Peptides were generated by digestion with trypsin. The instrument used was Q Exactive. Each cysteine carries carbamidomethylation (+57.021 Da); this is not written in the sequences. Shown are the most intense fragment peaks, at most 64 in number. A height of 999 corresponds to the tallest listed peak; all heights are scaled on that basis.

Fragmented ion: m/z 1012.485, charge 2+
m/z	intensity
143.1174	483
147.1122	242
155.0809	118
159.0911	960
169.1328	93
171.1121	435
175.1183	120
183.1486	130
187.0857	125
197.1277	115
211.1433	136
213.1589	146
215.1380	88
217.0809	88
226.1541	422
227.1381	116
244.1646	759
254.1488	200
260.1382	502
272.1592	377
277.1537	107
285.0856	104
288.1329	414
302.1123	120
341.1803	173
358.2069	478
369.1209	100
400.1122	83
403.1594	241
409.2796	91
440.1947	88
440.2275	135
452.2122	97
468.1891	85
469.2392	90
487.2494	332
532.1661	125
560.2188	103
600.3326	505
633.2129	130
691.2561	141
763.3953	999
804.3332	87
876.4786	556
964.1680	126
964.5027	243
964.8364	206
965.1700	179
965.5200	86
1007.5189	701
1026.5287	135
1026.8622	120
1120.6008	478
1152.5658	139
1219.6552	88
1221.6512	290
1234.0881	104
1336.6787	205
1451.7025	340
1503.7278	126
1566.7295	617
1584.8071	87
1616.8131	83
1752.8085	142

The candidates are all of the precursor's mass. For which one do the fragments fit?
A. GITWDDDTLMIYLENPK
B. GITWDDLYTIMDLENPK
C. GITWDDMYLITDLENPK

GITWDDDTLMIYLENPK, listed as A. b and y ions matched to peaks: 16 for A, 11 for B and 11 for C.

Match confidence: 0.99
Fragment ions: y1 = 147.1122, y2 = 244.1646, y3 = 358.2069, y4 = 487.2494, y5 = 600.3326, y6 = 763.3953, y7 = 876.4786, y8 = 1007.5189, y9 = 1120.6008, y10 = 1221.6512, y11 = 1336.6787, y12 = 1451.7025, y13 = 1566.7295, y14 = 1752.8085, b2 = 171.1121, b3 = 272.1592, y2-H2O = 226.1541, y2-NH3 = 227.1381, y3-NH3 = 341.1803, y4-H2O = 469.2392, b3-H2O = 254.1488, b4-H2O = 440.2275, a2 = 143.1174, internal IT-H2O = 197.1277, internal IT = 215.1380, internal DT = 217.0809, internal TW-CO = 260.1382, internal IY = 277.1537, internal TW = 288.1329, internal WD = 302.1123, internal TWD = 403.1594, internal WDDD = 532.1661, W immonium = 159.0911